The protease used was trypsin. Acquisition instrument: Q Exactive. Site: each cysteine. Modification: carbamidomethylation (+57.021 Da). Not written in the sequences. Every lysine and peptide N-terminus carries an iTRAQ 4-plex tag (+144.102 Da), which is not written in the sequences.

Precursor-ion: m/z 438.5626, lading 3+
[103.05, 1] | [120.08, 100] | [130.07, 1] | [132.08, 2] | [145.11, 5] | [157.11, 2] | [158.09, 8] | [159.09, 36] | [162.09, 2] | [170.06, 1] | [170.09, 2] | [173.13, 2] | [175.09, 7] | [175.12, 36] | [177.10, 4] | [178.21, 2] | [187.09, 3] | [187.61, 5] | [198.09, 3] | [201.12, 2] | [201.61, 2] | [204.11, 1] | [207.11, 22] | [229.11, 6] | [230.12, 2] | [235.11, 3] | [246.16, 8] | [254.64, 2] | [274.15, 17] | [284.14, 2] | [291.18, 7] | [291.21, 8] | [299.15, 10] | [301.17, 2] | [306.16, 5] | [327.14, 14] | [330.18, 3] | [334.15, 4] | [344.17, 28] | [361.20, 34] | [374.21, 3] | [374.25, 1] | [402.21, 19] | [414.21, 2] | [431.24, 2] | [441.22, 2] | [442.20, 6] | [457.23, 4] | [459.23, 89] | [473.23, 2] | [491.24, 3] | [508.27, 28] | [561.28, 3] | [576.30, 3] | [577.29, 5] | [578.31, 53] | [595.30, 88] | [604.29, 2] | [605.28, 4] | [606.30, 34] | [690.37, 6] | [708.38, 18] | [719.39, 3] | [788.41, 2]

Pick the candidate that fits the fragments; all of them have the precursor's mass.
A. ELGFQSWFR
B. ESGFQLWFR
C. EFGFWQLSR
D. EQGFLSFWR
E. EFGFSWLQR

EQGFLSFWR (D).

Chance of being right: 99%
Matched peaks:
120.08	immonium F
459.23	b3
595.30	y4
578.31	a4
175.12	y1
159.09	immonium W
606.30	b4
361.20	y2
344.17	y2-NH3
508.27	y3
207.11	internal SF-CO
402.21	b2
708.38	y5
274.15	b1
158.09	y1-NH3
246.16	a1
690.37	y5-H2O
442.20	b3-NH3
306.16	internal FW-CO
577.29	y4-H2O
145.11	intact tag
334.15	internal FW
235.11	internal SF
374.21	a2
491.24	y3-NH3
719.39	b5
254.64	y3++
173.13	internal LS-CO
431.24	a3
441.22	b3-H2O
201.12	internal LS
788.41	b6-H2O
157.11	y1-H2O